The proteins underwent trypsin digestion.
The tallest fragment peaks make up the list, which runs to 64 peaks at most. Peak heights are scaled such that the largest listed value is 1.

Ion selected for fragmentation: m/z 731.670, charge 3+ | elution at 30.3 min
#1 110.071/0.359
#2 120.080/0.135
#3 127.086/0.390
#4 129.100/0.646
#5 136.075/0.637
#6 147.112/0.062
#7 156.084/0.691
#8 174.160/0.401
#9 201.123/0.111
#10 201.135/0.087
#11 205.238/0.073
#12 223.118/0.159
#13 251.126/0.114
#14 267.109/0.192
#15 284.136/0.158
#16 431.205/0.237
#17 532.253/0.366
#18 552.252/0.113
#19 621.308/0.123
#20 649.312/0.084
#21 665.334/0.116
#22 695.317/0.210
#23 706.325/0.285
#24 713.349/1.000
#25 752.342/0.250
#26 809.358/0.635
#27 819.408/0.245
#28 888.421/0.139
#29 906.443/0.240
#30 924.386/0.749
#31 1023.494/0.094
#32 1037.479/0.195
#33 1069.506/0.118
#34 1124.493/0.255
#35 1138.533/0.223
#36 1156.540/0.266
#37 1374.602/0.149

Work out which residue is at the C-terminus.
Residue: histidine (H).

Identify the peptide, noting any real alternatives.
#1 GPSQAQHISYSLDGGYTFQH | very high

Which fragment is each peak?
110.071 -> immonium H, 120.080 -> immonium F, 127.086 -> a2, 136.075 -> immonium Y, 201.123 -> int IS, 267.109 -> y2-NH3, 284.136 -> y2, 431.205 -> y3, 532.253 -> y4, 695.317 -> y5, 706.325 -> b7, 752.342 -> y6, 809.358 -> y7, 819.408 -> b8, 906.443 -> b9, 924.386 -> y8, 1037.479 -> y9, 1069.506 -> b10, 1124.493 -> y10, 1138.533 -> b11-H2O, 1156.540 -> b11, 1374.602 -> y12

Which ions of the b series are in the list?
b7, b8, b9, b10 and b11.